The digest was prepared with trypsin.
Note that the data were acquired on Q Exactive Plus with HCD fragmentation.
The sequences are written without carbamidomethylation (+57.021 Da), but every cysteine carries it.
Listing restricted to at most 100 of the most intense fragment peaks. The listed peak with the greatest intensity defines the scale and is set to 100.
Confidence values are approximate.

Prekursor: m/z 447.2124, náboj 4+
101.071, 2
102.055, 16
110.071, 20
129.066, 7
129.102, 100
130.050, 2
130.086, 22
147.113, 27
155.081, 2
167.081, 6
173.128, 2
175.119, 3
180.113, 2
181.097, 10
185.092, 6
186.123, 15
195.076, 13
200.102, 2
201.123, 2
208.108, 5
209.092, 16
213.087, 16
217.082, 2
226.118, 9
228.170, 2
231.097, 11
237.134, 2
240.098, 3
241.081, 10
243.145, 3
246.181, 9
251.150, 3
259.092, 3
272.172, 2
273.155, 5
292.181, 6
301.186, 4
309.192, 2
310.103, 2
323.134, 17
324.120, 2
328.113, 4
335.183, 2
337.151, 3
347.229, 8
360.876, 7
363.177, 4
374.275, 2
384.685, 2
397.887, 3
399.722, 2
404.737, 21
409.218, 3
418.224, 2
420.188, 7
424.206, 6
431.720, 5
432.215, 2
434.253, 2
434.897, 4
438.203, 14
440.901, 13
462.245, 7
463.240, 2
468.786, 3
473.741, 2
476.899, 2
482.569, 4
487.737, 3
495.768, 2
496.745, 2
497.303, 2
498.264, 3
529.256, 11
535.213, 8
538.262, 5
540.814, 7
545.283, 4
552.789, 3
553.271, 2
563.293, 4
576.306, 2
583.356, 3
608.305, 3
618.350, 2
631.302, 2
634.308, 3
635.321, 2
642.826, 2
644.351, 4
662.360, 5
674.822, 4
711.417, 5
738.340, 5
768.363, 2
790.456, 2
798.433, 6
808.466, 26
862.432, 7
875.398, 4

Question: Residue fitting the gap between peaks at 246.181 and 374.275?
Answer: Observed 128.094, residue mass 128.095, matched to lysine (K).

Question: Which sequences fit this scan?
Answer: QPDPDENKPM(+15.99)EDKVK (confidence 0.99)

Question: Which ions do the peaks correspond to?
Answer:
* 129.102 = y1-H2O
* 147.113 = y1
* 130.086 = y1-NH3
* 323.134 = b3-H2O
* 209.092 = b2-NH3
* 102.055 = imm. E
* 438.203 = b4
* 246.181 = y2
* 226.118 = b2
* 535.213 = b5-H2O
* 862.432 = y7
* 420.188 = b4-H2O
* 798.433 = y7-CH4SO
* 431.720 = y7++
* 208.108 = b2-H2O
* 482.569 = y12+++
* 674.822 = y11++
* 328.113 = int. DPD
* 608.305 = y10-H2O++
* 552.789 = y9++
* 374.275 = y3
* 618.350 = y5
* 495.768 = y8++
* 399.722 = y7-CH4SO++
* 642.826 = y11-CH4SO++
* 101.071 = a1
* 324.120 = b3-NH3
* 228.170 = y2-H2O
Further peaks fit a co-eluting peptide: EESGKPGAHVTVK (3+, m/z 446.90): b2 259.092, y3 347.229, y5 583.356, y7 711.417, y8 808.466